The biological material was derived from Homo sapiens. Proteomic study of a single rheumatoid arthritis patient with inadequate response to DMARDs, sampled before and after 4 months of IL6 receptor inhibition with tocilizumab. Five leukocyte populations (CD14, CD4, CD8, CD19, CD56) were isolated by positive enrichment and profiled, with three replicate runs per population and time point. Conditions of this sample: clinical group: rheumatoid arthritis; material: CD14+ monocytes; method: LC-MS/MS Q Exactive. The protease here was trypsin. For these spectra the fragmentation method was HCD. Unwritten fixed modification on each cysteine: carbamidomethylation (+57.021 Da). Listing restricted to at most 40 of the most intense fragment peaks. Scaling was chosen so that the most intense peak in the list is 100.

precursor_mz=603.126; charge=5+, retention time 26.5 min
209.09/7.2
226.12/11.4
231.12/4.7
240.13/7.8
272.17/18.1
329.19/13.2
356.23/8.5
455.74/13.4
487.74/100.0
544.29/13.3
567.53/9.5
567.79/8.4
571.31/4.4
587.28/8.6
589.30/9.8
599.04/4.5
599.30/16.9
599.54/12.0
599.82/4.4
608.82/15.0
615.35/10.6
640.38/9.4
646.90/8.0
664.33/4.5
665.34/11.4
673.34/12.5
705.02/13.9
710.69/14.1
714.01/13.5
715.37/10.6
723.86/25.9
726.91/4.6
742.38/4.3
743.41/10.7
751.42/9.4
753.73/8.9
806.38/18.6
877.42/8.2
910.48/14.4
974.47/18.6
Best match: NKIINGIVQKQDTITEESEKQGTKPGR (prob. 90%)
Chemical formula: C127H219N39O45; Calculated mass: 3010.6047 Da; Backbone bonds with an ion: 11 of 26; Source protein: Pre-mRNA cleavage complex 2 protein Pcf11 (PCF11, O94913); Position in protein: 447-473; Precursor neutral mass: 3010.594 Da; Stretches of unproven order: N1-I3, I4-G6, V8-T13, S18-K20, G22-K24, P25-R27
Peak assignments: {"b_2-NH3": 226.12, "y_3": 329.19, "b_3": 356.23, "y_10++": 544.29, "y_11-H2O++": 599.82, "y_11++": 608.82, "y_6": 615.35, "b_6": 640.38, "y_12-H2O++": 664.33, "y_12++": 673.34, "y_13++": 723.86, "b_13++": 726.91, "y_7": 743.41, "y_20+++": 753.73}